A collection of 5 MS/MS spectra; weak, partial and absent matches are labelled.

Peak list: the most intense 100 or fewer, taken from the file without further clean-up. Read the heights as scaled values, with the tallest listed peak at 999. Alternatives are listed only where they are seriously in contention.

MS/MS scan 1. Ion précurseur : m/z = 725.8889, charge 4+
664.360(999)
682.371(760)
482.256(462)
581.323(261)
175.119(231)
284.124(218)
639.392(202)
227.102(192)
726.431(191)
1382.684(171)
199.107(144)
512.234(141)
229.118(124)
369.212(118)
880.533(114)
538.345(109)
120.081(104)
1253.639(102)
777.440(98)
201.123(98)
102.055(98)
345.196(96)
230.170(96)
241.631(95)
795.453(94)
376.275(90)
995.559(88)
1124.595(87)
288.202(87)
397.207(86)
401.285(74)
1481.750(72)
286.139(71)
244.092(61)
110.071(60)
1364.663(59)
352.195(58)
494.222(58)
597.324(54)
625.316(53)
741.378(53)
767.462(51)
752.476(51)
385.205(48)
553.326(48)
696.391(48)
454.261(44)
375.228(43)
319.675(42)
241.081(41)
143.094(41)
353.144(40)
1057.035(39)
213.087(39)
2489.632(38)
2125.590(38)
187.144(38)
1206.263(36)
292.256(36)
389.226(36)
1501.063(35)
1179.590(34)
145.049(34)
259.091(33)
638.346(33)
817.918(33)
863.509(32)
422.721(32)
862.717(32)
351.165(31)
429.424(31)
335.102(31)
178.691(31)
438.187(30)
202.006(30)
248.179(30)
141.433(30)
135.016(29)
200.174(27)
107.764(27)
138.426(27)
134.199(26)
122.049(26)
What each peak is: b4-H2O (664.360), b4 (682.371), b2 (482.256), b3 (581.323), y1 (175.119), int. PEG (284.124), y5 (639.392), int. PE (227.102), y11 (1382.684), int. PE-CO (199.107), int. PEGLD (512.234), int. LD (229.118), y7 (880.533), y4 (538.345), y10 (1253.639), b5-H2O (777.440), int. VT (201.123), imm E (102.055), b1 (345.196), whole tag (230.170), b2++ (241.631), b5 (795.453), y8 (995.559), y9 (1124.595), y2 (288.202), int. IPEG (397.207), y3 (401.285), y12 (1481.750), int. GLD (286.139), int. DQ (244.092), imm H (110.071), y11-H2O (1364.663), int. ITH (352.195), int. PEGLDL (625.316), y12++ (741.378), a5 (767.462), y6 (752.476), a3 (553.326), a2 (454.261), int. EE-H2O (241.081), b5-H2O++ (389.226), int. EE (259.091), y7-NH3 (863.509)
Candidates:
* [TMT6plex]-DHVTIPEGLDLVEEEDQITHLLR [0.99]
Calculated mass: 2899.5130 Da
Precursor mass error: +4.6 ppm

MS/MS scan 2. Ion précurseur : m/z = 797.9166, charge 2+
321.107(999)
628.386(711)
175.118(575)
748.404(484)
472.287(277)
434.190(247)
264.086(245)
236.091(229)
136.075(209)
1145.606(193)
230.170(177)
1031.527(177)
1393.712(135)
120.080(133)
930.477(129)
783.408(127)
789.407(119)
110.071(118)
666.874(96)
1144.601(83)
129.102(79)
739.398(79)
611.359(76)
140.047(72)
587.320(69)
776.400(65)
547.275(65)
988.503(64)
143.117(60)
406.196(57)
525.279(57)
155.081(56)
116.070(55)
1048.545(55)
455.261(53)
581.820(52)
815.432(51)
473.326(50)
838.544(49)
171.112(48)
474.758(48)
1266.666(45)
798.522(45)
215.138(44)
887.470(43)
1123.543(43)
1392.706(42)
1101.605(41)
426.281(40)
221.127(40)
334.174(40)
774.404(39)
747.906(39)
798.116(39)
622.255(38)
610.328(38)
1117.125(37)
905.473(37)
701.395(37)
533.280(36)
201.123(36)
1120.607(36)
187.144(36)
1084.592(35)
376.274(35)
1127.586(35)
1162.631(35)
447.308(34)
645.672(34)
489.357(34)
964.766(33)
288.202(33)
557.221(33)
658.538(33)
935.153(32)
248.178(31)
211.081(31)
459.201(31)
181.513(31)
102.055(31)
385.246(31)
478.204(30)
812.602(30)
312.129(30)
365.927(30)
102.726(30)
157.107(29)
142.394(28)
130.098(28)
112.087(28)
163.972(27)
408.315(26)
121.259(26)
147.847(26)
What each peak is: nothing assigned
Candidates: no peptide assigned

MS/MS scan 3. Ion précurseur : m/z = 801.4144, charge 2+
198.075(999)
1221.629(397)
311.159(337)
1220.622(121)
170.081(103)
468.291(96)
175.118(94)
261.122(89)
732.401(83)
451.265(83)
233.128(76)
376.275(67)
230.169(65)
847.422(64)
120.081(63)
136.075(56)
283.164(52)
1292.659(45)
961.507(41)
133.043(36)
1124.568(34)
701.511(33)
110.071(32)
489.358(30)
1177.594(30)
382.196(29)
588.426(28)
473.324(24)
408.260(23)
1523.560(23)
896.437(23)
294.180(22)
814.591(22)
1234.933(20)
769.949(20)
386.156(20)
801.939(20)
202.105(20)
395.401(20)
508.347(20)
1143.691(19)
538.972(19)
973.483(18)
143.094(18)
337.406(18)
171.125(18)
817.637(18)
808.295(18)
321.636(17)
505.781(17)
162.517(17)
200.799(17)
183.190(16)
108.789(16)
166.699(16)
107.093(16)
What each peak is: nothing assigned
Candidates: unassigned

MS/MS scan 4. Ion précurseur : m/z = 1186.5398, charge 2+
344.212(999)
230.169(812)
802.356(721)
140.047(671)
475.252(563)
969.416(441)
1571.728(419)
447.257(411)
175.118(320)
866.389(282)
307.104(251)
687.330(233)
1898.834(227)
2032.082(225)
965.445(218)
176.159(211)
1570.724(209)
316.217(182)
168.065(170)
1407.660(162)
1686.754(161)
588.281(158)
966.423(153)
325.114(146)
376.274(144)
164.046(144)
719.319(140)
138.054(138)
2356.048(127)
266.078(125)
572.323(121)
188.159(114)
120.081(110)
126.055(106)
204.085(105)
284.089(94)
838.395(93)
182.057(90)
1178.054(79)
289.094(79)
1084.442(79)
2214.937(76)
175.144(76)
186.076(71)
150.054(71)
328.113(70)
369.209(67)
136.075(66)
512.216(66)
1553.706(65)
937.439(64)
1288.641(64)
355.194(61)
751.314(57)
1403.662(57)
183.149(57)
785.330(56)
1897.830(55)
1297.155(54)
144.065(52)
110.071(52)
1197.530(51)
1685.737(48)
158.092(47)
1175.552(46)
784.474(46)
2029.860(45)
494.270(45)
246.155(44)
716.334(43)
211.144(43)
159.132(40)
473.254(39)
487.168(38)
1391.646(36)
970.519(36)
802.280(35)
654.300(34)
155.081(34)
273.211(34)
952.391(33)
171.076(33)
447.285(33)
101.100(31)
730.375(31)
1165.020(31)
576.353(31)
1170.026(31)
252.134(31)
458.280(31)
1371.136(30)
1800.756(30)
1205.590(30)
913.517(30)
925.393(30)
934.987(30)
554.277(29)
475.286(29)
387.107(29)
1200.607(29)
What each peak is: b1 (344.212), whole tag (230.169), b5 (802.356), b2 (475.252), y8 (969.416), a2 (447.257), y1 (175.118), b4 (687.330), y13 (1570.724), a1 (316.217), y12 (1407.660), imm F (120.081), y9 (1084.442), int. PDD (328.113), imm Y (136.075), y13-NH3 (1553.706), b9 (1288.641), y6-NH3 (751.314), b10 (1403.662), int. PL-CO (183.149), b5-NH3 (785.330), y16 (1897.830), y10 (1197.530), y14 (1685.737), y1-NH3 (158.092), b8 (1175.552), y4 (494.270), y2 (246.155), int. PL (211.144), y5 (654.300), y8-NH3 (952.391)
Candidates:
* [TMT6plex]-NMPDDYPLLDSNNC[Carbamidomethyl]FTAR [0.99]
Calculated mass: 2371.0776 Da
Precursor mass error: -5.3 ppm

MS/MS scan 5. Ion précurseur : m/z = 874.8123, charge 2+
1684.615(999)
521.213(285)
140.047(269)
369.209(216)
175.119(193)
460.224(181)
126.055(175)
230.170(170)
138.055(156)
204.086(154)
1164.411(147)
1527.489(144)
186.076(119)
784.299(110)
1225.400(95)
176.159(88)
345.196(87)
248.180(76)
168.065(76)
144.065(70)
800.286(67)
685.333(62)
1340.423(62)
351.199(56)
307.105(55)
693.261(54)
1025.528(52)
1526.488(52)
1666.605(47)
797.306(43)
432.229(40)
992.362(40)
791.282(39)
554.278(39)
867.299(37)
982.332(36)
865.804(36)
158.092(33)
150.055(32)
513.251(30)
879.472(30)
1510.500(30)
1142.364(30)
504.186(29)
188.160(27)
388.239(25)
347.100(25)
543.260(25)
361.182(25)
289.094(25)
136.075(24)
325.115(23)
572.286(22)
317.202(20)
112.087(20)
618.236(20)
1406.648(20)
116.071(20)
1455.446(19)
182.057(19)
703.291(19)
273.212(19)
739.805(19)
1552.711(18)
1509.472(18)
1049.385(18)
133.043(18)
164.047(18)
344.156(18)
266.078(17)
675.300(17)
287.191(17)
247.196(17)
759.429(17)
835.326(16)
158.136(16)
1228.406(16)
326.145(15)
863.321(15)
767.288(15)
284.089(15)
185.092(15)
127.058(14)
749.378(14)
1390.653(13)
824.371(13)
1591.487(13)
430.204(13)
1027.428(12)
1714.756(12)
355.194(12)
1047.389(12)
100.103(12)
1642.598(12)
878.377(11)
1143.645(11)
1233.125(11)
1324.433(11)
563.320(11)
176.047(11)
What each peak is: y4 (521.213), y1 (175.119), b2 (460.224), whole tag (230.170), b8-CH4SO (1164.411), y10-CH4SO (1225.400), b1 (345.196), y11-CH4SO (1340.423), y6 (693.261), a2 (432.229), b6-CH4SO (992.362), y8 (982.332), p-H2O++ (865.804), y1-NH3 (158.092), b11-CH4SO (1510.500), y9 (1142.364), y4-NH3 (504.186), b3-CH4SO (543.260), y3 (361.182), a1 (317.202), imm R-NH3 (112.087), b4-CH4SO (703.291), b7-CH4SO (1049.385), imm C(cam) (133.043), y3-NH3 (344.156), b8 (1228.406), b5-CH4SO (863.321), b4 (767.288), b9-CH4SO (1324.433)
Candidates:
* [TMT6plex]-DDM[Oxidation]C[Carbamidomethyl]C[Carbamidomethyl]EGDC[Carbamidomethyl]GER [0.90]
Calculated mass: 1747.6109 Da
Precursor mass error: -0.5 ppm

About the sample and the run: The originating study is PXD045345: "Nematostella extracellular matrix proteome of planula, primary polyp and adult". Organism(s): Nematostella vectensis. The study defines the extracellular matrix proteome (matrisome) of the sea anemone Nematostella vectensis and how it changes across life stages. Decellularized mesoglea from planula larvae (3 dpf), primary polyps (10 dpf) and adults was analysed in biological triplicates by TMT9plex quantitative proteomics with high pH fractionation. The proteins underwent trypsin digestion. Spectrometer: Q Exactive.